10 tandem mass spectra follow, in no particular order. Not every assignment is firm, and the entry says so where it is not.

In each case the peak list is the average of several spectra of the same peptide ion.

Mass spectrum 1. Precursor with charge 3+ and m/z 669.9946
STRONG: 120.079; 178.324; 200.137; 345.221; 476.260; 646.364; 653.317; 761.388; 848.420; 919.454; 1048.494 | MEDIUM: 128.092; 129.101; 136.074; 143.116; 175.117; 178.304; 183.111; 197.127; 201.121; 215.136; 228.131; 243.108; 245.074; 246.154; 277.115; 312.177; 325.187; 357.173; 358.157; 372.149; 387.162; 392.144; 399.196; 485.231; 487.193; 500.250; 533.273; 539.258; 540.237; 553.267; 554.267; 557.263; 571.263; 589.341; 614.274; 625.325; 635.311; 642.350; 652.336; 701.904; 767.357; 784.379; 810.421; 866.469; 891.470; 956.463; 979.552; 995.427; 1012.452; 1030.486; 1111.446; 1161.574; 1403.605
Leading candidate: LNN(deam)FDEILEASDGIMVAR
Confidence: very likely
Runners-up: LN(deam)NFDEILEASDGIMVAR - long shot
Calculated mass: 2006.9619 Da | Matched intensity: 48%
Assignments (best match): y4+ (476.260), y6+ (646.364), y8+ (848.420), a2+ (200.137), y7+ (761.388), F immonium (120.079), y9+ (919.454), y3+ (345.221), y10+ (1048.494), y1+ (175.117), y5+ (589.341), b2+ (228.131), internal DE (245.074), internal DEI (358.157), y2+ (246.154), y10-H2O+ (1030.486), y11+ (1161.574), internal FDE (392.144)

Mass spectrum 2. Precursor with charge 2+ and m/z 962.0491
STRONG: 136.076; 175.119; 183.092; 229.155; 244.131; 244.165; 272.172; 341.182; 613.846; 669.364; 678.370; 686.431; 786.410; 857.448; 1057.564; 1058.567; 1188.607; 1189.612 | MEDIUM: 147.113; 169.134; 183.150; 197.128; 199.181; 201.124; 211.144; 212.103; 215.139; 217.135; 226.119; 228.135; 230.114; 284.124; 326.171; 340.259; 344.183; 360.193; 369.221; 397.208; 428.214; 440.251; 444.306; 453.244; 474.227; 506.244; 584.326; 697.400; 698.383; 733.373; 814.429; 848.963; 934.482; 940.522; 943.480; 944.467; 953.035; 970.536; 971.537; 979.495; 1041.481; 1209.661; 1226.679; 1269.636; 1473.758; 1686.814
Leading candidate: LLILDEPTAGVDIELRR
Confidence: very likely
Runners-up: none found
Calculated mass: 1922.0837 Da | Matched intensity: 28%
Assignments: y12++ (678.370), y11++ (613.846), y1+ (175.119), y12-H2O++ (669.364), y5+ (686.431), y11-NH3+ (1209.661), precursor-H2O++ (953.035), y11+ (1226.679), b3+ (340.259), internal AGV (228.135), internal TAG-H2O (212.103), y15++ (848.963), internal TAG (230.114), a2+ (199.181), y8-NH3+ (940.522), y3+ (444.306)

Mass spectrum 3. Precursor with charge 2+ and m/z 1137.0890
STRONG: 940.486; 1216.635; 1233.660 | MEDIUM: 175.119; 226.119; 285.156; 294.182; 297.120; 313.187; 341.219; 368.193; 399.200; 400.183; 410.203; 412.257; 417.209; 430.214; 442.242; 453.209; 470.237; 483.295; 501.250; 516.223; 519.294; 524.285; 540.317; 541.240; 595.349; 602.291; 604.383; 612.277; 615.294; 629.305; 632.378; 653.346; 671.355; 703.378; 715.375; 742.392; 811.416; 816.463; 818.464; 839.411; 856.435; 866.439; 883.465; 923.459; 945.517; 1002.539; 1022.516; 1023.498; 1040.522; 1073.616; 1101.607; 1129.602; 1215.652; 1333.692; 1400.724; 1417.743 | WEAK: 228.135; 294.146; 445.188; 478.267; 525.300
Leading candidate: LQVAAGMANPSPPVGPALGQQGVN
Confidence: near certain
Runners-up: none found
Calculated mass: 2272.1634 Da | Matched intensity: 62%
Assignments: y13+ (1233.660), y10+ (940.486), b9+ (856.435), b8+ (742.392), y4+ (417.209), b7+ (671.355), y9+ (883.465), b9-NH3+ (839.411), y15+ (1417.743), b3+ (341.219), b11+ (1040.522), internal QGV (285.156), internal PPVGPA (519.294), internal PPV (294.182), b4+ (412.257), b11-NH3+ (1023.498), y10-NH3+ (923.459), b5+ (483.295), y7+ (715.375), y6+ (602.291), b11-H2O+ (1022.516), y4-H2O+ (399.200), b6+ (540.317), b14+ (1333.692), y15-NH3+ (1400.724), y9-NH3+ (866.439), b7-H2O+ (653.346), y4-NH3+ (400.183), internal GPA (226.119), internal PSPPV (478.267), internal QV (228.135)

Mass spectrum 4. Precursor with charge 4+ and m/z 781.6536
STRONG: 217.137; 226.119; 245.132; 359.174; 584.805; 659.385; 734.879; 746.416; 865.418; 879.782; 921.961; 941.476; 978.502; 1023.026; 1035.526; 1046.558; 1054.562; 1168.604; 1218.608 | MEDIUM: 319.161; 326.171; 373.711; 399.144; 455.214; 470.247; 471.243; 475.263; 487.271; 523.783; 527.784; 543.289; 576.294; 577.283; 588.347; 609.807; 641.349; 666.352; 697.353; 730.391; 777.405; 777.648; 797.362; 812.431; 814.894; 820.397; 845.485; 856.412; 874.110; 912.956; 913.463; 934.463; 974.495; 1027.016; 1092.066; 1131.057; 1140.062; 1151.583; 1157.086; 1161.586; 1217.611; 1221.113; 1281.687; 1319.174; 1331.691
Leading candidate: MLNKPVEELNIITC(cam)HLGN(deam)GGSVSAIRN(deam)GK
Confidence: near certain
Runners-up: none found
Calculated mass: 3122.5853 Da | Matched intensity: 86%
Assignments: y18++ (921.961), y7+ (746.416), y17++ (865.418), a2+ (217.137), y11+ (1046.558), b8+ (941.476), b10+ (1168.604), y13+ (1218.608), y20++ (1035.526), y25+++ (879.782), b2+ (245.132), b10++ (584.805), y19++ (978.502), b3+ (359.174), b9+ (1054.562), y15++ (734.879), y6+ (659.385), y16++ (814.894), y13++ (609.807), b11+ (1281.687), y23++ (1221.113), y7++ (373.711), b7+ (812.431), b8++ (471.243), y5+ (588.347), y18-H2O++ iso1 (913.463), y12+ (1161.586), y14+ (1331.691), b4+ (487.271), internal PVEE (455.214), y14++ (666.352), b11++ (641.349), y18-H2O++ (912.956), b21-H2O++ (1131.057), internal PVE (326.171), y3+ (319.161), b21++ (1140.062), y4+ (475.263), y8+ (845.485), b9++ (527.784), y21++ (1092.066), y11++ (523.783), y25++ (1319.174), y17-H2O++ (856.412), b4-NH3+ (470.247), y20-NH3++ (1027.016), b10-NH3+ (1151.583), internal TC(cam)H (399.144), b10-NH3++ (576.294), y17+++ (577.283)

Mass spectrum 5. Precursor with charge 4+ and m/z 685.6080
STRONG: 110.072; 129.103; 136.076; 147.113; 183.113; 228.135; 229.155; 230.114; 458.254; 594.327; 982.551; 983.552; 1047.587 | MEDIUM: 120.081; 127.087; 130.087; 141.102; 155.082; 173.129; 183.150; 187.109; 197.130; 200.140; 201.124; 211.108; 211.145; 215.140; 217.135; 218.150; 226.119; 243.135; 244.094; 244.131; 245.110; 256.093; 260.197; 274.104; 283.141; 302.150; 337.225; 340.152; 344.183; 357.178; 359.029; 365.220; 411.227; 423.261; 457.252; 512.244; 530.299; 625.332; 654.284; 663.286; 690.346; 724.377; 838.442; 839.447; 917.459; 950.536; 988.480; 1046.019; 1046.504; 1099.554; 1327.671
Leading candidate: LNEVEFRAEAN(deam)PALHPGQSAAIYLK
Confidence: very likely
Runners-up: none found
Calculated mass: 2738.4028 Da | Matched intensity: 38%
Assignments: H immonium (110.072), internal SAA (230.114), Y immonium (136.076), y1+ (147.113), b2+ (228.135), y1-H2O+ (129.103), y10+ (1047.587), F immonium (120.081), y1-NH3+ (130.087), y2+ (260.197), b2-NH3+ (211.108), internal PGQ (283.141), internal PGQSAA (512.244), a2+ (200.140), y3+ (423.261), b3-NH3+ (340.152), y9+ (950.536), b3+ (357.178)

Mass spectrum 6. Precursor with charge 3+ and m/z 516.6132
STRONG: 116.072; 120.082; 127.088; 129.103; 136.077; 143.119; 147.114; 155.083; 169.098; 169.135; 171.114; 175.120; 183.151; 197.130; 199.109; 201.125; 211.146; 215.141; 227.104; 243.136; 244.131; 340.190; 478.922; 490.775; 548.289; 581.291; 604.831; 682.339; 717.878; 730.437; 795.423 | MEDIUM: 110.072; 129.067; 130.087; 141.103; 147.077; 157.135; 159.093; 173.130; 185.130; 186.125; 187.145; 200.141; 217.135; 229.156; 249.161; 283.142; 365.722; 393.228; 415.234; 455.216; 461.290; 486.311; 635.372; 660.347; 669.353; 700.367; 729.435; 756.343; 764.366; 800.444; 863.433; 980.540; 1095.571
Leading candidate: LPELN(deam)GKLTGMAFR
Confidence: near certain
Runners-up: none found
Calculated mass: 1546.8177 Da | Matched intensity: 35%
Assignments: y6+ (682.339), F immonium (120.082), y5+ (581.291), y10++ (548.289), y7+ (795.423), y11++ (604.831), y13+++ (478.922), a2+ (183.151), b2+ (211.146), y1+ (175.120), b3+ (340.190), y9++ (490.775), y13++ (717.878), y12-H2O++ (660.347), y10+ (1095.571), y12++ (669.353), internal PELN(deam) (455.216), y9+ (980.540), y3+ (393.228)

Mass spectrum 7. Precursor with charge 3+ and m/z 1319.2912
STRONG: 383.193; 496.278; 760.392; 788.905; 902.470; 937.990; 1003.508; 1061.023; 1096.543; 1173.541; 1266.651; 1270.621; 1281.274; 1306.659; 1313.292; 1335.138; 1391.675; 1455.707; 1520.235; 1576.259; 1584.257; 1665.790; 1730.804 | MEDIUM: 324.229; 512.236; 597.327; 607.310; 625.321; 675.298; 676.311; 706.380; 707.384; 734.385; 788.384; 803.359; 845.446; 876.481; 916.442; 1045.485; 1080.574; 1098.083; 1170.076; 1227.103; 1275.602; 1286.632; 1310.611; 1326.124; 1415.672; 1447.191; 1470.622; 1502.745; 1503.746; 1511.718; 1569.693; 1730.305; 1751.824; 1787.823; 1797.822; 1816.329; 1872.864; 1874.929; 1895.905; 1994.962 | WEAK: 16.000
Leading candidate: LPLGDEYQEQLESN(deam)FADMANIGGRPGGAITAGC(cam)FLSR
Confidence: likely
Runners-up: LPLGDEYQ(deam)EQLESNFADMANIGGRPGGAITAGC(cam)FLSR - long shot; LPLGDEYQEQ(deam)LESNFADMANIGGRPGGAITAGC(cam)FLSR - long shot
Assignments (best match): y20++ (1003.508), y16++ (788.905), internal PLGD (383.193), precursor-H2O+++ (1313.292), y22++ (1096.543), y32++ (1730.804), y21++ (1061.023), y13+ (1306.659), y15++ (760.392), b5+ (496.278), y18++ (902.470), y19++ (937.990), b10+ (1173.541), b6+ (625.321), y23++ (1170.076), b9+ (1045.485), internal PLGDE (512.236), y17++ (845.446), y28-H2O++ (1447.191), b8+ (916.442), b7+ (788.384), internal PLGDEY (675.298), y29-H2O++ (1511.718), a6+ (597.327), b11+ (1286.632), b6-H2O+ (607.310), b12+ (1415.672), internal PLGDEY iso1 (676.311), b3+ (324.229)

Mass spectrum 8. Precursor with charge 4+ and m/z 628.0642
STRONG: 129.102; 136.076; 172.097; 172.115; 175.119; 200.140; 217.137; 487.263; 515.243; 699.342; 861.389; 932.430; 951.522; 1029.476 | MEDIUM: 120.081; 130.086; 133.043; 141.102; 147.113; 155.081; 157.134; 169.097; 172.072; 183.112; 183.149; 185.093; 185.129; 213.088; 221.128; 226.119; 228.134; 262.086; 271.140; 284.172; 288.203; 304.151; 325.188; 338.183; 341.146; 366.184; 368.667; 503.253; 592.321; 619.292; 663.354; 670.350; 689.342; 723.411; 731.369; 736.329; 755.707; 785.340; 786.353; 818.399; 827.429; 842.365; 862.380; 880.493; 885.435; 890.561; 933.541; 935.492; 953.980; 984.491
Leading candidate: MLGDSVTTDHISPAGSIKPDSPAGR
Confidence: very likely
Runners-up: none found
Calculated mass: 2508.2279 Da | Matched intensity: 24%
Assignments: y7+ (699.342), a2+ (217.137), y5+ (487.263), y1+ (175.119), internal HIS (338.183), y23+++ (755.707), y14++ (670.350), internal PAG (226.119), y8+ (827.429), y19++ (953.980)

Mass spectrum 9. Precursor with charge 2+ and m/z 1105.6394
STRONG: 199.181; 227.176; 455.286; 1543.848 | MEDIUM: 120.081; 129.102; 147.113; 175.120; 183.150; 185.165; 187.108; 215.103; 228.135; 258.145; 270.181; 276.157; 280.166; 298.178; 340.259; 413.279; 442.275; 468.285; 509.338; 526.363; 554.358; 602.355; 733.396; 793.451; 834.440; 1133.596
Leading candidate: LLLDVIPLSLGLETMGGLVEK
Confidence: near certain
Runners-up: none found
Calculated mass: 2209.2643 Da | Matched intensity: 79%
Assignments: b2+ (227.176), a2+ (199.181), b4+ (455.286), y15+ (1543.848), y6+ (602.355), a5+ (526.363), internal DV (215.103), b5+ (554.358), y11+ (1133.596), y1-H2O+ (129.102), internal PLS (298.178), y7+ (733.396), internal PLSLG (468.285), b3+ (340.259), y8+ (834.440), y2-H2O+ (258.145), internal GGL (228.135), internal GLV (270.181), y2+ (276.157), y1+ (147.113), internal DV-CO (187.108), internal PLS-H2O (280.166)

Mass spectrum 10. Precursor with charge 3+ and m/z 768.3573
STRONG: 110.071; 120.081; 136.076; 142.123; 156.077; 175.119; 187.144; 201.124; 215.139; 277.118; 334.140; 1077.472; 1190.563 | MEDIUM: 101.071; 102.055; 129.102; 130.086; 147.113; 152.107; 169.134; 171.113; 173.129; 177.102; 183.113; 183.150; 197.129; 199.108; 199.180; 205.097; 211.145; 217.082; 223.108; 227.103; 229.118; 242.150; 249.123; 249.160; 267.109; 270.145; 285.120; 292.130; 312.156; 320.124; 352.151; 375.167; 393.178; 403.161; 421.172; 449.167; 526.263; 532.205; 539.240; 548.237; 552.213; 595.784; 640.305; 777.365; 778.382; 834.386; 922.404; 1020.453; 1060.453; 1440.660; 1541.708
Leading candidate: LTN(deam)GFEVTSYIGGEGHNLQEH
Confidence: near certain
Runners-up: none found
Calculated mass: 2302.0502 Da | Matched intensity: 73%
Assignments: F immonium (120.081), Y immonium (136.076), a2+ (187.144), y1+ (156.077), y10+ (1077.472), H immonium (110.071), b2+ (215.139), internal GFE (334.140), internal FE (277.118), y11+ (1190.563), internal VT (201.124), internal N(deam)GFE (449.167), internal N(deam)GF (320.124), y5+ (640.305), y7+ (834.386), b2-H2O+ (197.129), y2-H2O+ (267.109), y2+ (285.120), internal GF (205.097), y9+ (1020.453), y10++ (539.240), internal GF-CO (177.102), internal TN(deam)GF (421.172), y11++ (595.784), E immonium (102.055), internal LQ (242.150), Q immonium (101.071), b3-H2O+ (312.156), internal EV (229.118), internal VT-CO (173.129), internal FE-CO (249.123), y14+ (1541.708), internal VT-H2O (183.113), internal IG (171.113), y6+ (777.365), y13+ (1440.660), y10-NH3+ (1060.453), y4+ (526.263), internal TN(deam) (217.082), y6+ iso1 (778.382), internal TSY (352.151)

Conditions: Species sampled: Escherichia coli. Fragmentation = HCD.